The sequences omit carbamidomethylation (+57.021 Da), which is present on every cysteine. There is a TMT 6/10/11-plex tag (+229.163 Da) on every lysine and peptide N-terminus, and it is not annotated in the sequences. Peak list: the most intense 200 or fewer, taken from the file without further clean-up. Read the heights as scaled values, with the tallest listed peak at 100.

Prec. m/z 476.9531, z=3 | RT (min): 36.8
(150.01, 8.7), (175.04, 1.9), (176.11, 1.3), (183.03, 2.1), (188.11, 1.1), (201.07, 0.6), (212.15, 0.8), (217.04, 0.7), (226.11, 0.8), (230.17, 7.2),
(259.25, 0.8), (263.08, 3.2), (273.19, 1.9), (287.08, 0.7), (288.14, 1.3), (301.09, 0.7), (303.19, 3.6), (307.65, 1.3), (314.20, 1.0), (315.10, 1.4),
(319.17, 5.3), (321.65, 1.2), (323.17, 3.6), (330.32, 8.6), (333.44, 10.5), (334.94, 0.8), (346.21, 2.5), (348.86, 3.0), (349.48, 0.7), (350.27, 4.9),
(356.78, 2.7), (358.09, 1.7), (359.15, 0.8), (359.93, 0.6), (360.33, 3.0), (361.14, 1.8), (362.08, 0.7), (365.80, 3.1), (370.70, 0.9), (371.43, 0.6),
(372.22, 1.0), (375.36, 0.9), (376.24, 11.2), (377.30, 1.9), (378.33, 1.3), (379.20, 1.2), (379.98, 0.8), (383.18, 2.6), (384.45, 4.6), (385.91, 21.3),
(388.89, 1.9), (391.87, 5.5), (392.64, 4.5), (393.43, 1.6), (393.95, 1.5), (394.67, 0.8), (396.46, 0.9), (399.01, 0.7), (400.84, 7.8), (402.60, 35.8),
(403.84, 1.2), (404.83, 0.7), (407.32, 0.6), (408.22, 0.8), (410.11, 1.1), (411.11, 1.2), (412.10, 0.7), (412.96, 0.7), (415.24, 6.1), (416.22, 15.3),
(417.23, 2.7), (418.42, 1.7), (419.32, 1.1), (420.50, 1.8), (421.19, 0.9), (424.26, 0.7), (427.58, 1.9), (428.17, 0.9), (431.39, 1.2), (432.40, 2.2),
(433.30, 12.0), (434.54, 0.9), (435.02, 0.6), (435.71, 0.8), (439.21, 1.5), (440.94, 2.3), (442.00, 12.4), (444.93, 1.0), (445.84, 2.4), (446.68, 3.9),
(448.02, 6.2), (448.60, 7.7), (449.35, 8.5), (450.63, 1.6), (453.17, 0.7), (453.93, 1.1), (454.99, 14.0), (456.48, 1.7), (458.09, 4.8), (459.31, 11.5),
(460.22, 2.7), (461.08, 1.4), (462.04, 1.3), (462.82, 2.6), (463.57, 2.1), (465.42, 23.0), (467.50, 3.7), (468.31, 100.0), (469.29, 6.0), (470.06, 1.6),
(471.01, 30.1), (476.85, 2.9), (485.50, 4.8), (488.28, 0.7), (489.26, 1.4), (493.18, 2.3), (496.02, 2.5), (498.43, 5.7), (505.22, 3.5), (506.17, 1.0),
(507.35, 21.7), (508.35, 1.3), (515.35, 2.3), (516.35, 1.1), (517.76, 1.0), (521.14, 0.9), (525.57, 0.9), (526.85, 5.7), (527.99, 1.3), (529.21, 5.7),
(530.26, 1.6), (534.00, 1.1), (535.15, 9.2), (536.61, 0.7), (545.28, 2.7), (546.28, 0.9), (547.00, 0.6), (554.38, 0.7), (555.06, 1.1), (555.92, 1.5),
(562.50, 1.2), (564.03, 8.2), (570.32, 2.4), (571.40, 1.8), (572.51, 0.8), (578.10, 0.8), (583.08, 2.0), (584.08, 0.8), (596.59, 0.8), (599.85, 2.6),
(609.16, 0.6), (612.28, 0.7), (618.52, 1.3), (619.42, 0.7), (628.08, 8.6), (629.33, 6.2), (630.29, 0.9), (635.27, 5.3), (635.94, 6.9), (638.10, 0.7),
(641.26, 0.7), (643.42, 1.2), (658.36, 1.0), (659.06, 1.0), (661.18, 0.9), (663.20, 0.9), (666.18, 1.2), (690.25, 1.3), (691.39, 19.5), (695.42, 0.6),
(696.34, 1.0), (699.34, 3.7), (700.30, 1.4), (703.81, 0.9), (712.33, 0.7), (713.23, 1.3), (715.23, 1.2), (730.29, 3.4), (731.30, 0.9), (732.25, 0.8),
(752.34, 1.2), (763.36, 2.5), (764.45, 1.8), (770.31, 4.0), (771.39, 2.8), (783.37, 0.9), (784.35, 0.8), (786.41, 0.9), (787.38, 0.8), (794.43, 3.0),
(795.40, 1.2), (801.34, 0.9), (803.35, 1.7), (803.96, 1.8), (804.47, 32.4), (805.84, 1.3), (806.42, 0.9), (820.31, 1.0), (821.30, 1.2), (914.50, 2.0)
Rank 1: ALDVATNVLQR
Confidence: 0.99
Modified residues: only the fixed ones
Chemical formula: C59[13C]4H110N17[15N]O19
Calculated monoisotopic mass: 1427.8299 Da
Backbone bonds with an ion: 6 of 10
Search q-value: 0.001
Protein match: D-allose-binding periplasmic protein (alsB, P39265)
Residues: 203-213
Organism: Escherichia coli
Measured neutral mass: 1427.837 Da
Stretches of unproven order: A1-D3, V4-A5, T6-N7
Peak annotations:
303.19: y(2)+
416.22: y(3)+
515.35: y(4)+
730.29: y(6)+
365.80: y(6)++
529.21: b(3)+
699.34: b(5)+
914.50: b(7)+
507.35: b(8)++
564.03: b(9)++
628.08: b(10)++
442.00: y(8)-H2O++
471.01: prec-H2O+++
417.23: y(3)+ 13C
530.26: b(3)+ 13C
700.30: b(5)+ 13C
731.30: y(6)+ 13C

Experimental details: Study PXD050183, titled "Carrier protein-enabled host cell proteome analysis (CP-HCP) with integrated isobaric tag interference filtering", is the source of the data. Source species: Escherichia coli. Recorded for this sample: strain: DH5-alpha; material: cell lysate digest; medium: LB broth. Cleaved with trypsin. Data were collected with CID fragmentation on Orbitrap Fusion. Expect fragment mass errors of up to 0.5 m/z.